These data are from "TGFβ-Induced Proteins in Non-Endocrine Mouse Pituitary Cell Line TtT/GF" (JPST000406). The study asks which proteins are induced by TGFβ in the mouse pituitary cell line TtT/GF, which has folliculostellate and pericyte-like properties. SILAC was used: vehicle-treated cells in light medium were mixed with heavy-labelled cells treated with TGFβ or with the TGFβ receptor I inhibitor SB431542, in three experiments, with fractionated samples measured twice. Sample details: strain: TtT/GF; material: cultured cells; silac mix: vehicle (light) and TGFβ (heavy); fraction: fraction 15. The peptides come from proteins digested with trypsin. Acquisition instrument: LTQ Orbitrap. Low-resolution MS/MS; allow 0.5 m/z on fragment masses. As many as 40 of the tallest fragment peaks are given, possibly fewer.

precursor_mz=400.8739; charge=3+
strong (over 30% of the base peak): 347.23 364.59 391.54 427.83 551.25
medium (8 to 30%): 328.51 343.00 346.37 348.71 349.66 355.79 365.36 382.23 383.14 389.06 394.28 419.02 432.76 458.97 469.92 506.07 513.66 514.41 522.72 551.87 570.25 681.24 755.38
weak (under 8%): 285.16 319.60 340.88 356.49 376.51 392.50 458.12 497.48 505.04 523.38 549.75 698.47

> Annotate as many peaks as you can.
ion	m/z
y3 +PPK(+6)	347.23
y6^2 +PHD	348.71
y8^2 +GY	458.97
y9^2 +Q	522.72
y10^2 +G	551.25
b3 +VGQ	285.16
b8^2	427.83

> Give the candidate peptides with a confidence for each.
VGQGYPHDPPK(+6) [high, 98%]

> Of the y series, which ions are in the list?
y3, y6, y8, y9 and y10.

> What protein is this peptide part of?
NEDD8-conjugating enzyme Ubc12 (Ube2m, P61082), residues 82 to 92.

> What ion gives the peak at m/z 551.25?
m/z 551.25 represents y10^2, namely the last 10 residues (GQGYPHDPPK), charge 2+.